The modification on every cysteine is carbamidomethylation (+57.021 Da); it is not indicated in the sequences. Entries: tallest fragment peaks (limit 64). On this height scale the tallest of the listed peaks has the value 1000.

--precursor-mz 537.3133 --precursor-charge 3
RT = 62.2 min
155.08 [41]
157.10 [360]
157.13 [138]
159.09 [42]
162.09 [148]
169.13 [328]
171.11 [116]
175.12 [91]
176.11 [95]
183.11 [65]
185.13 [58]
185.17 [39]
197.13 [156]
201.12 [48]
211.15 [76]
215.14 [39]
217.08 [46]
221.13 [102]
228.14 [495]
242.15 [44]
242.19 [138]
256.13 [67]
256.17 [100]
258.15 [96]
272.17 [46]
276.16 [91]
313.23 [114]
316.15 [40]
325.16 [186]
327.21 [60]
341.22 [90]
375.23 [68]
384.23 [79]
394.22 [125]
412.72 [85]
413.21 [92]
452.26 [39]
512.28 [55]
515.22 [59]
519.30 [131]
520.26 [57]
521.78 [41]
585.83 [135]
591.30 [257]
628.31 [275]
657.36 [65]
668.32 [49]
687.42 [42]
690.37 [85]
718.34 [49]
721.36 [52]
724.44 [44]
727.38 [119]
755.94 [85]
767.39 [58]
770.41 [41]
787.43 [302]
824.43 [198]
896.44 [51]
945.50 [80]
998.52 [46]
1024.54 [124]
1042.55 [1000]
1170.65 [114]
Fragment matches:
155.08,internal PG
157.10,b2
157.13,internal AI-CO
169.13,internal PV-CO
171.11,internal VA
185.13,internal AI
197.13,internal PV
217.08,internal SE
228.14,internal GVA
242.19,internal IK
256.13,internal PGT
256.17,b3
258.15,y2-H2O
276.16,y2
313.23,internal AIK
316.15,internal VSE
327.21,b4
341.22,internal GVAI
375.23,y3
384.23,internal KPGT
394.22,y7^2
452.26,internal PGTPV
512.28,internal PVSEV
521.78,y10^2
585.83,y11^2
591.30,y5
690.37,y6
755.94,y15^2
787.43,y7
945.50,y9
1024.54,y10-H2O
1042.55,y10
1170.65,y11
Candidates, best first:
- VGVAIKPGTPVSEVEK (99%)
Modified residues: none | Theoretical neutral mass: 1608.9087 Da | Mass error: +5.8 ppm | From protein: Ribulose-phosphate 3-epimerase (A0A8R2ANP5) | Location: 116-131 | Observed mass: 1608.918 Da

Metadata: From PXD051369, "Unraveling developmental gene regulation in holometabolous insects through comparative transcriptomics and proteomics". The biological source of the sample is Bombyx mori. Recorded for this sample: material: whole animal; time: egg, freshly laid (white); stage: egg. The protease here was trypsin. The fragmentation method was HCD, and the measurements were made on Orbitrap Exploris 480.